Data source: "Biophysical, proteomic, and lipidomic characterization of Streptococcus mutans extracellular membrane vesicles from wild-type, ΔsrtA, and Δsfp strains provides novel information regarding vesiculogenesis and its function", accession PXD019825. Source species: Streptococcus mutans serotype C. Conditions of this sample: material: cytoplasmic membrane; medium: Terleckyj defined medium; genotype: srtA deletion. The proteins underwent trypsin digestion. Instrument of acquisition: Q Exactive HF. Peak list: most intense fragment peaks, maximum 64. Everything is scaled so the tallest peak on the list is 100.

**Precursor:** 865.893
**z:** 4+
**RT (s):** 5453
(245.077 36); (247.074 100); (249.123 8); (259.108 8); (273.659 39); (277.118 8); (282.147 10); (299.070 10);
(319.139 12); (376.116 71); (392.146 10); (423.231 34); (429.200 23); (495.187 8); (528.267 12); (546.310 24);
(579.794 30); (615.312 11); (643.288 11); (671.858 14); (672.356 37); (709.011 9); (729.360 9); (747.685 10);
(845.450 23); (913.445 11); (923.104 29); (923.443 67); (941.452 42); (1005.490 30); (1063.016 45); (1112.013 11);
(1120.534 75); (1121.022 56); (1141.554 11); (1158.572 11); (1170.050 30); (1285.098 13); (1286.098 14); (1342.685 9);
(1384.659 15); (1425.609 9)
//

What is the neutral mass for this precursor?
Result 3459.543 Da; calc: (m/z − 1.00728) × 4.

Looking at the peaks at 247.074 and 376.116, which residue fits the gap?
Observed 129.042, residue mass 129.043, matched to glutamate (E).

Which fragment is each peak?
y4 at 546.310 | y4^2 at 273.659 | y7 at 845.450 | y7^2 at 423.231 | y10 at 1158.572 | y10^2 at 579.794 | y11^2 at 615.312 | y12 at 1342.685 | y12^2 at 671.858 | y13^2 at 729.360 | y17^2 at 941.452 | y18^2 at 1005.490 | y19^2 at 1063.016 | y19^3 at 709.011 | y20^2 at 1120.534 | y21^2 at 1170.050 | y23^2 at 1285.098 | y25^3 at 923.104 | b2 at 247.074 | b3 at 376.116 | y10-NH3 at 1141.554 | y20-NH3^2 at 1112.013 | internal DE at 245.077 | internal EF-CO at 249.123 | internal EF-H2O at 259.108 | internal EF at 277.118 | internal FGN at 319.139 | internal DEF at 392.146 | internal PTTEV at 528.267 | internal PTTEVN(deam) at 643.288 | y25^3 M+1 at 923.443

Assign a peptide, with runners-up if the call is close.
MDEFGNPTTEVN(deam)DKGGYFDLAPTDLADNTRR [98%]

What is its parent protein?
Glutamine synthetase (glnA, A0AAX1K149), residues 141 to 171.

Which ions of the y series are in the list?
y4, y7, y10, y11, y12, y13, y17, y18, y19, y20, y21, y23 and y25.

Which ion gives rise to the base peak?
The peak at m/z 247.074 is the ion b2, which here means the first 2 residues (MD), charge 1+.

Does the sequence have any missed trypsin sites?
2; cleavage was missed after K14 and R30.